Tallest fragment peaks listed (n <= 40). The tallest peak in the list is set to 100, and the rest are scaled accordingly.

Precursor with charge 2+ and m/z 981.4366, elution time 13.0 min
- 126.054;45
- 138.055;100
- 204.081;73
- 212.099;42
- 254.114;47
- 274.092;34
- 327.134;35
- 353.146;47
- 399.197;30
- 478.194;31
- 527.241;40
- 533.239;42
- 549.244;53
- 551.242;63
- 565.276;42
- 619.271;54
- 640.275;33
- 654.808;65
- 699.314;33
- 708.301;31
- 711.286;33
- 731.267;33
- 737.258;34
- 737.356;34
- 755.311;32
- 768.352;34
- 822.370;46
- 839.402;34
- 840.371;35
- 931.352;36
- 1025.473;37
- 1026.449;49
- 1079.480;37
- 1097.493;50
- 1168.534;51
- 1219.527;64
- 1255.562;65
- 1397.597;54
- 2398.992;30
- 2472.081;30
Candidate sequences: {"EPGSPTAAEGEAASAASSTSSP": "90%"}
Mods: none
Explained intensity: 30%
Bonds covered: 7 of 21
Source protein: Myristoylated alanine-rich C-kinase substrate (MARCKS, P29966)
Stretches of unproven order: E1-A7, A8-E9, G10-E11, S17-P22
Peak identities:
m/z 353.146: b4-H2O
m/z 551.242: b6-H2O
m/z 640.275: b7
m/z 822.370: b9-H2O
m/z 840.371: b9
m/z 1026.449: b11
m/z 1079.480: b12-H2O
m/z 1097.493: b12
m/z 1168.534: b13
m/z 1255.562: b14
m/z 1397.597: b16

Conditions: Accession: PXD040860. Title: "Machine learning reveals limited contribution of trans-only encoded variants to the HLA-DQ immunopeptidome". The sample is from Homo sapiens. Conditions of this sample: run type: fraction series; strain: IHW09052; material: HLA-homozygous B lymphoblastoid cells; medium: RPMI with 15% fetal bovine serum and sodium pyruvate; extract: HLA-DQ-bound peptides (SPVL3 antibody affinity eluate); fraction: RP-HPLC fraction 17. Data were acquired on peptides that had not been treated with a protease. Recorded on TripleTOF 5600.